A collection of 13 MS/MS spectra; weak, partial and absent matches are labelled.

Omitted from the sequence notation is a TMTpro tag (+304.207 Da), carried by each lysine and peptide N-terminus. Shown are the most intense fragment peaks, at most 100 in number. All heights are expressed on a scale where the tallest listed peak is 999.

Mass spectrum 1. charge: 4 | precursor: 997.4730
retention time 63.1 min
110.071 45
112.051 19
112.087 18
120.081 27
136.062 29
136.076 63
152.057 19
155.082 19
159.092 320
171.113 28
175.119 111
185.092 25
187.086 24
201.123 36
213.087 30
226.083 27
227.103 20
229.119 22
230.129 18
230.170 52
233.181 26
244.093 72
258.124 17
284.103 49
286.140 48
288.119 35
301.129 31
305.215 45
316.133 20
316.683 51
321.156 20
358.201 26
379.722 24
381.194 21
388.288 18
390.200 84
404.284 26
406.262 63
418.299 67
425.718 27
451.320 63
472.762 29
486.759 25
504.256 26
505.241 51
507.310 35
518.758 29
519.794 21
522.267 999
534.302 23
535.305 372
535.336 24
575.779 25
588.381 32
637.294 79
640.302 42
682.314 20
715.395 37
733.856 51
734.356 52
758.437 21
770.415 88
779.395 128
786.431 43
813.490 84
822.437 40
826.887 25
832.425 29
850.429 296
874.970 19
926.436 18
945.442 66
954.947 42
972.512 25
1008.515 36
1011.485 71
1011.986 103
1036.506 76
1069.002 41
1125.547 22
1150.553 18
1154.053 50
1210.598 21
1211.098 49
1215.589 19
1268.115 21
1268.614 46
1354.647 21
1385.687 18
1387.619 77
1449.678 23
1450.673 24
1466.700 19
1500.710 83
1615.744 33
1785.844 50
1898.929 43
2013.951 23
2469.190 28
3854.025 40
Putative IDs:
  TEPM[Oxidation]AWNETADLGLDIGAQGEPLGYRQDDPSYR with an M+1 precursor (0.99)
Fragment assignments: 522.267 -> y4 | 535.305 -> b2 | 159.092 -> immonium W | 850.429 -> b5 | 779.395 -> b4 | 175.119 -> y1 | 1011.986 -> y18(2+) M+1 | 637.294 -> y5 | 1036.506 -> b6 | 244.093 -> int NE | 1011.485 -> y18(2+) | 136.076 -> immonium Y | 406.262 -> b1 | 734.356 -> y12(2+) M+1 | 505.241 -> y4-NH3 | 733.856 -> y12(2+) | 1154.053 -> y21(2+) | 1211.098 -> y22(2+) M+1 | 286.140 -> int DLG | 1268.614 -> y23(2+) M+1 | 305.215 -> intact tag | 786.431 -> b5-CH4SO | 954.947 -> y17(2+) | 1069.002 -> y19(2+) | 822.437 -> a5 | 715.395 -> b4-CH4SO | 1008.515 -> a6 | 201.123 -> int DL-CO | 288.119 -> int TAD | 507.310 -> a2 | 301.129 -> int WN | 213.087 -> int DP | 832.425 -> b5-H2O | 171.113 -> int LG | 226.083 -> int NE-H2O | 504.256 -> y4-H2O | 972.512 -> b6-CH4SO | 826.887 -> y14(2+) | 185.092 -> int PS | 1450.673 -> y12-NH3 M+1 | 1449.678 -> y12-NH3 | 229.119 -> int DL | 1125.547 -> y20(2+) | 1268.115 -> y23(2+) | 1210.598 -> y22(2+) | 227.103 -> int EP | 316.133 -> int PM[Oxidation]A | 321.156 -> y2-NH3 | 1466.700 -> y12 | 1150.553 -> b7 | 112.087 -> immonium R-NH3 | 926.436 -> y16(2+) | 230.129 -> int AW-CO | 258.124 -> int AW

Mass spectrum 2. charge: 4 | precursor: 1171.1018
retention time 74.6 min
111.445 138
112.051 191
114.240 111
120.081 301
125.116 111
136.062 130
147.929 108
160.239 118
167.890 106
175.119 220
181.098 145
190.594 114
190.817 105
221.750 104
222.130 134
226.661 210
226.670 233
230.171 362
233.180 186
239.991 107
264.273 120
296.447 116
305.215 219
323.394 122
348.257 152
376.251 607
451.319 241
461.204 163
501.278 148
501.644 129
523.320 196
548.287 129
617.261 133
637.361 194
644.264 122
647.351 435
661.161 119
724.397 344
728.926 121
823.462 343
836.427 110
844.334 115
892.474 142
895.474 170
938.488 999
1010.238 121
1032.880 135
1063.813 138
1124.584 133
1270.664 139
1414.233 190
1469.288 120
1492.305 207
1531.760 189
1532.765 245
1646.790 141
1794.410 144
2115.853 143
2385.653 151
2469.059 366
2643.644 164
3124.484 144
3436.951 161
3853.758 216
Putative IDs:
  AFNSVDPTFDNSVPSKSEAKDNFFEVFTPVFER with an M+1 precursor (0.50)
  AFNSVDPTFDN[Deamidated]SVPSKSEAKDNFFEVFTPVFER (0.35)
Fragment assignments, taking the likeliest candidate: 938.488 -> b6 | 376.251 -> b1 | 647.351 -> y5 | 724.397 -> b4 | 823.462 -> b5 | 120.081 -> immonium F | 1532.765 -> y12 M+1 | 175.119 -> y1 | 305.215 -> intact tag | 523.320 -> b2 | 637.361 -> b3 | 1531.760 -> y12 | 895.474 -> y7 | 461.204 -> int DPTF | 348.257 -> a1 | 1646.790 -> y13

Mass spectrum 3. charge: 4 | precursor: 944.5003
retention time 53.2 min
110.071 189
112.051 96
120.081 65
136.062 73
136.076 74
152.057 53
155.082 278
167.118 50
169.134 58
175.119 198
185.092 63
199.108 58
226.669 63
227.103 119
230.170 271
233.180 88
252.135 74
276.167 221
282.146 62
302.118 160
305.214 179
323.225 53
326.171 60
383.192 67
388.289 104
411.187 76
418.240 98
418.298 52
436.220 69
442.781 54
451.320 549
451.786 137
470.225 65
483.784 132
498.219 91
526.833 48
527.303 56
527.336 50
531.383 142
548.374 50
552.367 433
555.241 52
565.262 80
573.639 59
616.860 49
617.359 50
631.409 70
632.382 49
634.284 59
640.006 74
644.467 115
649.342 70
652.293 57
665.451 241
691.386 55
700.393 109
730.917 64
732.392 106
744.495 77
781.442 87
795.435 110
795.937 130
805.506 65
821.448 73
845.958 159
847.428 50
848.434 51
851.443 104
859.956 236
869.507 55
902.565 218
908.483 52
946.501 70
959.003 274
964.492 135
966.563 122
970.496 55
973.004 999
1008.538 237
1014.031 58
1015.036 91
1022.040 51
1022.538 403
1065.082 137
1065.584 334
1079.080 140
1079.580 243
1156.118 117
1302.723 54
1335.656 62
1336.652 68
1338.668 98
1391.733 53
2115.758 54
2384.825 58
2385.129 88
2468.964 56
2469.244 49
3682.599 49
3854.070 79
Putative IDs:
  RIPRFEEVEEEPEVIPGPPSESPGM[Oxidation]LTK with an M+1 precursor (0.98)
Fragment assignments: 973.004 -> b13(2+) | 451.320 -> y1 | 552.367 -> y2 | 1022.538 -> b14(2+) | 1079.580 -> b15(2+) M+1 | 665.451 -> y3 | 859.956 -> b11(2+) | 902.565 -> y6-CH4SO | 305.214 -> intact tag | 302.118 -> int PGM[Oxidation] | 1079.080 -> b15(2+) | 451.786 -> y6-CH4SO(2+) | 964.492 -> b13-NH3(2+) | 483.784 -> y6(2+) | 795.937 -> b10(2+) M+1 | 966.563 -> y6 | 1156.118 -> b17(2+) | 795.435 -> b10(2+) | 700.393 -> y11-CH4SO(2+) | 732.392 -> y11(2+) | 851.443 -> b11-NH3(2+) | 498.219 -> int PPSES | 565.262 -> int PGPPSE | 411.187 -> int PPSE | 252.135 -> int PGP | 436.220 -> int PGPPS | 120.081 -> immonium F | 805.506 -> y5-CH4SO | 730.917 -> b9(2+) | 282.146 -> int PPS | 326.171 -> int PEV | 573.639 -> b11(3+) | 1014.031 -> b14-NH3(2+) | 527.303 -> y7(2+) | 869.507 -> y5 | 1302.723 -> y10-CH4SO | 908.483 -> b12(2+) | 555.241 -> int PSESPG | 617.359 -> b7(2+) M+1 | 616.860 -> b7(2+)

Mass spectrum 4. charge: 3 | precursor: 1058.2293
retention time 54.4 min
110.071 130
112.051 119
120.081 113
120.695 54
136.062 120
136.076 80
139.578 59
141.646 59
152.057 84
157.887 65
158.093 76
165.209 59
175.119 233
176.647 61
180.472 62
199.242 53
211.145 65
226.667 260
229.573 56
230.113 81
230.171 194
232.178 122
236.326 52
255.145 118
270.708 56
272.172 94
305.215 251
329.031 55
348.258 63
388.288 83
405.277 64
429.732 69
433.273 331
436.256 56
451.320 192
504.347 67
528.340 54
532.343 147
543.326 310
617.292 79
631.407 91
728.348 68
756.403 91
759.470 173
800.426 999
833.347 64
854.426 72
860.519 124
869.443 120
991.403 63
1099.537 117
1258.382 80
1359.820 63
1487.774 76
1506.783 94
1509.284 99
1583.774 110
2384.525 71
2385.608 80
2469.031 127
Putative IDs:
  QVVQTPNTVLSTPFRTPSN[Deamidated]GAEGLTPR (0.90)
Fragment assignments: 800.426 -> y8 | 433.273 -> b1 | 543.326 -> y5 | 305.215 -> intact tag | 175.119 -> y1 | 759.470 -> b4 | 532.343 -> b2 | 860.519 -> b5 | 255.145 -> y2-NH3 | 1099.537 -> y11 | 120.081 -> immonium F | 1583.774 -> y15-NH3 | 272.172 -> y2 | 631.407 -> b3 | 230.113 -> int QT | 158.093 -> y1-NH3 | 504.347 -> a2 | 405.277 -> a1

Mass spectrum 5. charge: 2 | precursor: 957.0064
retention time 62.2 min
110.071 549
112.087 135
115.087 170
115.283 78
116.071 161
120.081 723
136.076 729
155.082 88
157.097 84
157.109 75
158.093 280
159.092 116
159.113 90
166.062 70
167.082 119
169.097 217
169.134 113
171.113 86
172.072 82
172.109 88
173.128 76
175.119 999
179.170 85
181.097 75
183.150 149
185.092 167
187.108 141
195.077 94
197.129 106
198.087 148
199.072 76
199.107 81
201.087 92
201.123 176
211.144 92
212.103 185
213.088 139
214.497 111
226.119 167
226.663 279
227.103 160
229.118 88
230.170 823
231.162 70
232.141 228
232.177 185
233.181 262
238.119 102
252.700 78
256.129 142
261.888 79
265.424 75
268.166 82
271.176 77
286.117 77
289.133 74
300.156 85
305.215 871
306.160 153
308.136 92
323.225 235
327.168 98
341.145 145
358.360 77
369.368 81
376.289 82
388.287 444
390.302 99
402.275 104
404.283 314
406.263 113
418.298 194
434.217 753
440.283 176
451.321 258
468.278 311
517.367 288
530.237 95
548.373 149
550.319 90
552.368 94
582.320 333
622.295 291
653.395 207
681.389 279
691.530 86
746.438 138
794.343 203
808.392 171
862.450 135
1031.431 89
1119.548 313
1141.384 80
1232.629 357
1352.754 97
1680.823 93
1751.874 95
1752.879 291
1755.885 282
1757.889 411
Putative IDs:
  YNVLGAETVLN[Deamidated]QMR (0.95)
Fragment assignments: 175.119 -> y1 | 305.215 -> intact tag | 434.217 -> y3 | 136.076 -> immonium Y | 1232.629 -> y11 | 582.320 -> b2 | 1119.548 -> y10 | 468.278 -> b1 | 158.093 -> y1-NH3 | 681.389 -> b3 | 653.395 -> a3 | 440.283 -> a1 | 306.160 -> y2 | 112.087 -> immonium R-NH3 | 862.450 -> y7 | 157.109 -> y1-H2O | 289.133 -> y2-NH3

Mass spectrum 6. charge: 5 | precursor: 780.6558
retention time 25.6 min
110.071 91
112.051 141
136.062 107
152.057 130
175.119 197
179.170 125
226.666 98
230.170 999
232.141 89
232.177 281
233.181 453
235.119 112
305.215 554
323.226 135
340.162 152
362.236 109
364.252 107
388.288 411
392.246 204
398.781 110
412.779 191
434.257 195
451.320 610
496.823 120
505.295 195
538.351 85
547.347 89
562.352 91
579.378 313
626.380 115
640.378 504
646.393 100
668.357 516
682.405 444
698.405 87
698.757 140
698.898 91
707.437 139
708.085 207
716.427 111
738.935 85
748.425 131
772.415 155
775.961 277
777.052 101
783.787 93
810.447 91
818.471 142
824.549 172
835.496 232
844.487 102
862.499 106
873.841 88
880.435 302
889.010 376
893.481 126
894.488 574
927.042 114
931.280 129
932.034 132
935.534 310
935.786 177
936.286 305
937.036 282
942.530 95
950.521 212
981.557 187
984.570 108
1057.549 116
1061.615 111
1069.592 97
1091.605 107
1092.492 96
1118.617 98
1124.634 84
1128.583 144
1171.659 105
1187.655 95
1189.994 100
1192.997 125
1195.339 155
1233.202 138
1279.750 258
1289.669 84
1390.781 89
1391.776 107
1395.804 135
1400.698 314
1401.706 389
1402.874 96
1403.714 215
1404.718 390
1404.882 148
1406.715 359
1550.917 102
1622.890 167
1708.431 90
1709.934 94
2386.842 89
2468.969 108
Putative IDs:
  SKPATGEPQKGQPEPAKDQQQK with an M+1 precursor (0.98)
Fragment assignments: 451.320 -> y1 | 305.215 -> intact tag | 640.378 -> b7(2+) | 889.010 -> y10(2+) | 579.378 -> y2 | 775.961 -> y8(2+) | 1279.750 -> b7 | 835.496 -> y4 | 950.521 -> y5 | 708.085 -> b12(3+) | 392.246 -> b1 | 412.779 -> b2(2+) | 981.557 -> y12(2+) | 824.549 -> b2 | 818.471 -> y4-NH3 | 707.437 -> y3 | 496.823 -> b4(2+) | 716.427 -> int PAKD | 364.252 -> a1 | 844.487 -> int PAKDQ | 1550.917 -> y8 | 777.052 -> p-NH3(5+) | 646.393 -> b10(3+) | 562.352 -> y2-NH3 | 547.347 -> b5(2+) | 873.841 -> y15(3+)

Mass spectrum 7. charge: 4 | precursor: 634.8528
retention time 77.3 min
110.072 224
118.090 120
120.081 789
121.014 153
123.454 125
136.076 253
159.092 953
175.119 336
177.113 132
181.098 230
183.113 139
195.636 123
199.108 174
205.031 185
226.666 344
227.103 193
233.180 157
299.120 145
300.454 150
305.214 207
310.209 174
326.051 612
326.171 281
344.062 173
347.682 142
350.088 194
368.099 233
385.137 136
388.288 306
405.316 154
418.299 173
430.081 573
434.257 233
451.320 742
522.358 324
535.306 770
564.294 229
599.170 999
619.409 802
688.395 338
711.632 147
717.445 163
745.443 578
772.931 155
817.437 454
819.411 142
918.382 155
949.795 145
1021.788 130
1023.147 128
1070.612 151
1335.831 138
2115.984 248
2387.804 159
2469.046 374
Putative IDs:
  ETPLPIDPSMFPTWPAK with an M+1 precursor (0.90)
Fragment assignments: 159.092 -> immonium W | 619.409 -> y3 | 120.081 -> immonium F | 535.306 -> b2 | 451.320 -> y1 | 745.443 -> b4 | 522.358 -> y2 | 326.171 -> int PID | 434.257 -> b1 | 305.214 -> intact tag | 310.209 -> y3(2+) | 717.445 -> a4 | 1070.612 -> b7

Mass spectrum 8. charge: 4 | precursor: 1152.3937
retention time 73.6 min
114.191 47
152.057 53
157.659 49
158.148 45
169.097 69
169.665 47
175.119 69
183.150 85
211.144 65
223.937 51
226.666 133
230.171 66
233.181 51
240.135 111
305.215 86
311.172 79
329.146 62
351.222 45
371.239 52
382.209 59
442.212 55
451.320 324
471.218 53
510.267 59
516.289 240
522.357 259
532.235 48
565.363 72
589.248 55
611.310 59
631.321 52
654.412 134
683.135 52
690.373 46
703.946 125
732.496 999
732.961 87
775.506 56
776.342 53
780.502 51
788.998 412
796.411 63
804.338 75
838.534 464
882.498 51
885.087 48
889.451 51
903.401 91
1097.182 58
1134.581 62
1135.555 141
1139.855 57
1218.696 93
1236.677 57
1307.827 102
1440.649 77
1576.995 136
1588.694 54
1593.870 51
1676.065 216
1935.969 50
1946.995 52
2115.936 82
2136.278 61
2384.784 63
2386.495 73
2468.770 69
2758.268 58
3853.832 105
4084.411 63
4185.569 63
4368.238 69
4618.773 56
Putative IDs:
  TLKIQDVGLVPMGGVM[Oxidation]SGAVPAAAAQEAVEEDIPIAK with an M+2 precursor (0.35)
  TLKIQDVGLVPM[Oxidation]GGVMSGAVPAAAAQEAVEEDIPIAK with an M+2 precursor (0.25)
Fragment assignments, taking the likeliest candidate: 732.496 -> y4 | 838.534 -> b10(2+) | 788.998 -> b9(2+) | 451.320 -> y1 | 522.357 -> y2 | 1676.065 -> b10 | 1576.995 -> b9 | 654.412 -> b6(2+) | 703.946 -> b7(2+) | 240.135 -> int PAA | 1307.827 -> b6 | 1218.696 -> y8 | 305.215 -> intact tag | 183.150 -> int IP-CO | 311.172 -> int PAAA | 169.097 -> int PA | 211.144 -> int IP | 329.146 -> int AQE | 382.209 -> int PAAAA | 510.267 -> int PAAAAQ | 589.248 -> int PMGGVM[Oxidation] | 442.212 -> int PMGGV

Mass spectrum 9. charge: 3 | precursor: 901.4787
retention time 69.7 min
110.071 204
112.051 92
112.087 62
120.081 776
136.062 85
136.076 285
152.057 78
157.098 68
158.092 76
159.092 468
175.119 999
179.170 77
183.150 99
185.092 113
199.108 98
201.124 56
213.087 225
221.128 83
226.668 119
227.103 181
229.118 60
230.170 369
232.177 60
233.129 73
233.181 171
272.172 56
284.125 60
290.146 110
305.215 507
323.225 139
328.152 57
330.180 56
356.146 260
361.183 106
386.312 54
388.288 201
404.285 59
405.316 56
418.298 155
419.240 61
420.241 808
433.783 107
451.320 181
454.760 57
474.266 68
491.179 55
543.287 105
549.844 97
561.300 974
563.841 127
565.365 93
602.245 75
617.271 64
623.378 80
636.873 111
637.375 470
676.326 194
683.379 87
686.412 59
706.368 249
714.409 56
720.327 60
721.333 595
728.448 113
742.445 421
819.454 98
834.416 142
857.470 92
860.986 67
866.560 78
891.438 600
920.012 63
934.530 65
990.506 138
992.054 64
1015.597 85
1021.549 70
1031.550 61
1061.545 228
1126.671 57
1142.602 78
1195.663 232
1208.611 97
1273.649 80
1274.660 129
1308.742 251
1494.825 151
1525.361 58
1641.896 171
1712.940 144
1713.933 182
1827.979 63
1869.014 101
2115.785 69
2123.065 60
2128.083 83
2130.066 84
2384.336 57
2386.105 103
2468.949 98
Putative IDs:
  N[Deamidated]GEDLGVAFWISKDSLADR (0.99)
Fragment assignments: 175.119 -> y1 | 561.300 -> y5 | 420.241 -> b1 | 120.081 -> immonium F | 891.438 -> b6 | 721.333 -> b4 | 305.215 -> intact tag | 159.092 -> immonium W | 1308.742 -> y9 | 1195.663 -> y8 | 1061.545 -> b8 | 676.326 -> y6 | 1713.933 -> y12 M+1 | 1641.896 -> y11 | 1494.825 -> y10 | 1712.940 -> y12 | 834.416 -> b5 | 990.506 -> b7 | 290.146 -> y2 | 361.183 -> y3 | 543.287 -> y5-H2O | 1869.014 -> y14 | 1208.611 -> b9 | 158.092 -> y1-NH3 | 157.098 -> int GV | 474.266 -> y4 | 112.087 -> immonium R-NH3 | 229.118 -> int DL | 201.124 -> int IS

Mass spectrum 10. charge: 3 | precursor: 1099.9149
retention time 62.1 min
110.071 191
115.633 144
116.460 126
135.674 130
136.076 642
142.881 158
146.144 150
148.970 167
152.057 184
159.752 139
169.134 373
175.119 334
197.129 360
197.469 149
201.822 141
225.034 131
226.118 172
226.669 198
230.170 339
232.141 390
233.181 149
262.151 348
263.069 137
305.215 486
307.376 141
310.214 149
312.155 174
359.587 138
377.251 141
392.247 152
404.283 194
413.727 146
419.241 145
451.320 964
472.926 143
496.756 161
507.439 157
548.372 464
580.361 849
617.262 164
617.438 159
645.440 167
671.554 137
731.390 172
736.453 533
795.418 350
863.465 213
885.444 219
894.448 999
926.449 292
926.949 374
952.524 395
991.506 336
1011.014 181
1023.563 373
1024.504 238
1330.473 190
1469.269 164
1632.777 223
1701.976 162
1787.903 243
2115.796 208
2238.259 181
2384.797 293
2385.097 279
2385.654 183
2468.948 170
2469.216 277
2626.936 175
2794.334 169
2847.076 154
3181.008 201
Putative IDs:
  ARIPFYGSYTEM[Oxidation]DPVIIASEGVEK with an M+1 precursor (0.90)
Fragment assignments: 451.320 -> y1 | 580.361 -> y2 | 136.076 -> immonium Y | 736.453 -> y4 | 305.215 -> intact tag | 952.524 -> y6 | 926.949 -> b13(2+) M+1 | 1023.563 -> y7 | 795.418 -> b11(2+) | 926.449 -> b13(2+) | 1024.504 -> b15(2+) | 312.155 -> int DPV | 645.440 -> b3 | 617.438 -> a3 | 310.214 -> int PVI

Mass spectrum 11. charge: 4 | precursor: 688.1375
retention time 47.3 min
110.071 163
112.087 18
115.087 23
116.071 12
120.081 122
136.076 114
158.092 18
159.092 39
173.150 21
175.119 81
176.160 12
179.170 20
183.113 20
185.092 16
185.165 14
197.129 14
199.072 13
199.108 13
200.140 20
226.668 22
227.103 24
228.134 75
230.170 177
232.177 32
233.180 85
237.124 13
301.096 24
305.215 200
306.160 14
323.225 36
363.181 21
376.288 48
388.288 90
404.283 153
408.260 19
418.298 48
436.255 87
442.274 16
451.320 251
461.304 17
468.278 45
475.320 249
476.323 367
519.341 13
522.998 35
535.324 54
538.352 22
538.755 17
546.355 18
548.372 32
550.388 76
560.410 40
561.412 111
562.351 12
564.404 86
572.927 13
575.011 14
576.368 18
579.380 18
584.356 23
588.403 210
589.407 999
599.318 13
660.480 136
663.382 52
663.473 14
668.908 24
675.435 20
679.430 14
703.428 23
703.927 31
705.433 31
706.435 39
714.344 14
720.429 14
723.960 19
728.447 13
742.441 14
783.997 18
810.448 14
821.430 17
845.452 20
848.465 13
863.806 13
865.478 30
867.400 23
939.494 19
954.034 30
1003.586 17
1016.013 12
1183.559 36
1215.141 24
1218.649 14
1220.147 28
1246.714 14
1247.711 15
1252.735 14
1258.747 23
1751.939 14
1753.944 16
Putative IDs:
  MVQFEEN[Deamidated]GRKEIDIK (0.90)
Fragment assignments: 451.320 -> y1 | 305.215 -> intact tag | 120.081 -> immonium F | 436.255 -> b1 | 564.404 -> y2 | 535.324 -> b2 | 663.382 -> b3 | 1183.559 -> b7 | 522.998 -> y8(3+) | 408.260 -> a1 | 939.494 -> b5 | 783.997 -> y8(2+) | 112.087 -> immonium R-NH3 | 810.448 -> b4 | 679.430 -> y3

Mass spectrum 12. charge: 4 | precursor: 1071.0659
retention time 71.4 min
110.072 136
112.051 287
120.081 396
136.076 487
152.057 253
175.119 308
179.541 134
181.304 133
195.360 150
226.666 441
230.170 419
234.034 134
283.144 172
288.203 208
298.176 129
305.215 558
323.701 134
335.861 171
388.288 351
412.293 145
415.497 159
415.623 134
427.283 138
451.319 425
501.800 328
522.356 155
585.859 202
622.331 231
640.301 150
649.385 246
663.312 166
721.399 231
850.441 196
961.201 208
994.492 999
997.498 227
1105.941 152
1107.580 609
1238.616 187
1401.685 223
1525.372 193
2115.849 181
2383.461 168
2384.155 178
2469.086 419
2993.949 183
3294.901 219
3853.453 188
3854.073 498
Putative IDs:
  TFGQKPVKFQLEDDGEFYMIGSEVGNYLR with an M+1 precursor (0.85)
  TFGQKPVKFQ[Deamidated]LEDDGEFYMIGSEVGNYLR (0.05)
Fragment assignments, taking the likeliest candidate: 994.492 -> y9 | 1107.580 -> y10 | 305.215 -> intact tag | 136.076 -> immonium Y | 120.081 -> immonium F | 175.119 -> y1 | 721.399 -> y6 | 622.331 -> y5 | 1401.685 -> y12 | 288.203 -> y2 | 585.859 -> b5(2+) | 850.441 -> y7 | 1238.616 -> y11

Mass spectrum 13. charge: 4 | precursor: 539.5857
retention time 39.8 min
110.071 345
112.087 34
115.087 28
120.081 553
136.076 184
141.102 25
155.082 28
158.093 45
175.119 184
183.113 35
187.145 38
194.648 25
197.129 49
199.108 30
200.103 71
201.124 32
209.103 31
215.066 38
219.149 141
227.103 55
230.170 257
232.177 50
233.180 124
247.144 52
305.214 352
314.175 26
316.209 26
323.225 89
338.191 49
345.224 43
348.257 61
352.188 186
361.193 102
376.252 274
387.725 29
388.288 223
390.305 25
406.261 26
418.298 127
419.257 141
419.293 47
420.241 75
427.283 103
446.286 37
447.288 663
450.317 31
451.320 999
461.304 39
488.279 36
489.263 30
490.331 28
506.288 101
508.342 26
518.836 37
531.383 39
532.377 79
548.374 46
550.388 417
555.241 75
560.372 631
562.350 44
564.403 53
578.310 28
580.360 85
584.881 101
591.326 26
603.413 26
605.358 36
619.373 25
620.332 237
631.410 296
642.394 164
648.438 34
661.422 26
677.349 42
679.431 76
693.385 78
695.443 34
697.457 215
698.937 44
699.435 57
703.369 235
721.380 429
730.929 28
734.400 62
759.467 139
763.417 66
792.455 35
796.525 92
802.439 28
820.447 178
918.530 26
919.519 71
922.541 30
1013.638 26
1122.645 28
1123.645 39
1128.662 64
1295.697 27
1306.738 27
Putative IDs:
  AAIAQLN[Deamidated]GKEVK (0.90)
Fragment assignments: 451.320 -> y1 | 447.288 -> b2 | 560.372 -> b3 | 550.388 -> y2 | 305.214 -> intact tag | 631.410 -> b4 | 376.252 -> b1 | 642.394 -> y6(2+) | 759.467 -> b5 | 584.881 -> y5(2+) | 532.377 -> a3 | 679.431 -> y3 | 734.400 -> int N[Deamidated]GKE | 348.257 -> a1 | 699.435 -> y7(2+) M+1 | 419.293 -> a2 | 698.937 -> y7(2+) | 605.358 -> int N[Deamidated]GK | 661.422 -> y3-H2O | 603.413 -> a4 | 619.373 -> int GKE

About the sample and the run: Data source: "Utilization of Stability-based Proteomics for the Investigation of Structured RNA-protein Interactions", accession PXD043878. The sample was obtained from Homo sapiens. Sample conditions: strain: LNCaP; material: nuclear lysate. Proteolytic enzyme: trypsin. Peptides were fragmented with HCD and the spectra were recorded on Orbitrap Exploris 480.